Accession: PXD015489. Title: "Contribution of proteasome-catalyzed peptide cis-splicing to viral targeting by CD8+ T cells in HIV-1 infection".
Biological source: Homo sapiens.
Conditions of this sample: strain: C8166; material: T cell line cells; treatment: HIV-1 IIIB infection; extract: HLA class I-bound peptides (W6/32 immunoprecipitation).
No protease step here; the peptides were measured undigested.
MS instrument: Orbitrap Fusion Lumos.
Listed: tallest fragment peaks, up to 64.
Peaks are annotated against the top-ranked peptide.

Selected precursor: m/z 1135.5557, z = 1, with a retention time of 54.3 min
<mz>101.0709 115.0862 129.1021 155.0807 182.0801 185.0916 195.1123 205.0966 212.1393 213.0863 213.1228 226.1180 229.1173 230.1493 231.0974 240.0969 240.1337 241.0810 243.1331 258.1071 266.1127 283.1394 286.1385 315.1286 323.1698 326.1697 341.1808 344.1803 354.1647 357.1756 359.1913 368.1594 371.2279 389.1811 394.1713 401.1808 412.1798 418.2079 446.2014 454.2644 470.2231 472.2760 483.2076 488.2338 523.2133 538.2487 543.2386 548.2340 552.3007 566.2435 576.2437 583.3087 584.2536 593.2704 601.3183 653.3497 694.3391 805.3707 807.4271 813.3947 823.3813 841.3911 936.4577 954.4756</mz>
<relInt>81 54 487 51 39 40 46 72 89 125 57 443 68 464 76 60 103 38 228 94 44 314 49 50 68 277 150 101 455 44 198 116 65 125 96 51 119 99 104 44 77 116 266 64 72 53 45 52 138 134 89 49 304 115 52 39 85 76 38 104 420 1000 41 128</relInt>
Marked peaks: b7 (841.39); b3 (354.16); b7-H2O (823.38); b5 (584.25); a3 (326.17); b4 (483.21); internal-ETK (359.19); internal-ETK-H2O (341.18); y4 (552.30); b5-H2O (566.24); b8 (954.48); a2 (213.09); internal-IETK (472.28); a7 (813.39); internal-IET (344.18); b6-H2O (694.34); immonium Q (101.07); internal-KEI (371.23); internal-ETKE (488.23); b8-H2O (936.46); y1 (182.08); y5 (653.35); b2 (241.08)
First choice: (-17.03)-QEIETKEIY 0.99
Modified residues: cyclisation to pyroglutamate on the N-terminus; Monoisotopic mass: 1134.5445 Da; Mass error: +3.5 ppm; Backbone bonds with an ion: 6 of 8; Source protein: Centriole and centriolar satellite protein OFD1 (OFD1, O75665); Protein positions: 275-283; Taxon: Homo sapiens; Neutral mass: 1134.548 Da